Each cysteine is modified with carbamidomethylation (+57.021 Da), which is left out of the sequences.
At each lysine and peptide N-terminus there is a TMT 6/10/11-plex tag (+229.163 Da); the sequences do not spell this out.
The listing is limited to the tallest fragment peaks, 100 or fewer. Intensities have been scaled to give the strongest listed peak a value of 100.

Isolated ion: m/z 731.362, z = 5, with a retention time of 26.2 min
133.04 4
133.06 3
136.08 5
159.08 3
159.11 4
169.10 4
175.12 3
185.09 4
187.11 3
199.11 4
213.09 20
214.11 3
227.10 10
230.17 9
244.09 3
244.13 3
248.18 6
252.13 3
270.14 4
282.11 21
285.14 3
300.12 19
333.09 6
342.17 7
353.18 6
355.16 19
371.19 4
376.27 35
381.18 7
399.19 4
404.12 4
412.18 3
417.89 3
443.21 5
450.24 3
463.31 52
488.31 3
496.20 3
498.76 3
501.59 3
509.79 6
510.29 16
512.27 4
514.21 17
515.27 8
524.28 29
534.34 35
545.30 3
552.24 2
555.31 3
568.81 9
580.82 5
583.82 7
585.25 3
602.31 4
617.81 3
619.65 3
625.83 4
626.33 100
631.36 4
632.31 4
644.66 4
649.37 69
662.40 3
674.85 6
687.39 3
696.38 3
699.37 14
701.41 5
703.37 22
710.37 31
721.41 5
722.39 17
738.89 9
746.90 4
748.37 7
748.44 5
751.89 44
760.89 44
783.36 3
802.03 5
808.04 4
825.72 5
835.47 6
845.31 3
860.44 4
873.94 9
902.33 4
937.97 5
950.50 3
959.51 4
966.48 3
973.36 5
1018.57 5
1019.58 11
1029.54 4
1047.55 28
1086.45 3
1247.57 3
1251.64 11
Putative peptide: ARPTHCALDPATPEQGGTCDGALPDSVDASK [99%]
PTMs: only the fixed ones; Formula: C146[13C]8H248N42[15N]2O54S2; Calculated mass: 3651.7663 Da; Matched intensity: 73%; Protein: XdhC family protein (DQK91_11385, A0A6P1ZHF5); Species: Oceanidesulfovibrio marinus; Order taken from the database: A1-A7, P13-E14, G17-G21
Fragment matches: b9^2+ 626.33 | y4 649.37 | y2 463.31 | b12^2+ 760.89 | b12-18^2+ 751.89 | y1 376.27 | y3 534.34 | b11^2+ 710.37 | y8^2+ 524.28 | y8 1047.55 | PDS-18 internal 282.11 | DP internal 213.09 | PEQ internal 355.16 | PDS internal 300.12 | PDSVD internal 514.21 | b9 1251.64 | PE internal 227.10 | cleaved tag 230.17 | b8^2+ 568.81 | b14^2+ 873.94 | y8-18^2+ 515.27 | y6 835.47 | CDG internal 333.09 | b10^2+ 674.85 | b15^2+ 937.97 | y5 748.44 | y9^2+ 580.82 | PAT internal 270.14 | C(cam) immonium 133.04 | ATPE internal 399.19 | b7^2+ 512.27 | b16^3+ 644.66 | DP-28 internal 185.09 | b21^3+ 808.04 | y4-18 631.36 | PT internal 199.11 | CDGA internal 404.12 | PA internal 169.10 | y8-18 1029.54 | SV-28 internal 159.11 | b10^3+ 450.24 | GT internal 159.08 | b9^3+ 417.89 | DGA internal 244.09 | PEQG internal 412.18 | PAT-18 internal 252.13 | PDSVDA internal 585.25 | y7 950.50 | b16^2+ 966.48 | SV internal 187.11 | b9-17^2+ 617.81

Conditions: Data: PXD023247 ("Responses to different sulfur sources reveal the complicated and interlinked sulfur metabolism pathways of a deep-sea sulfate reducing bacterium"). Biological source: Oceanidesulfovibrio marinus. Recorded for this sample: run type: fraction series; strain: CS1; material: cells. Enzymatic digestion was performed using trypsin. The measurements used Q Exactive Plus as the mass spectrometer and HCD for fragmentation.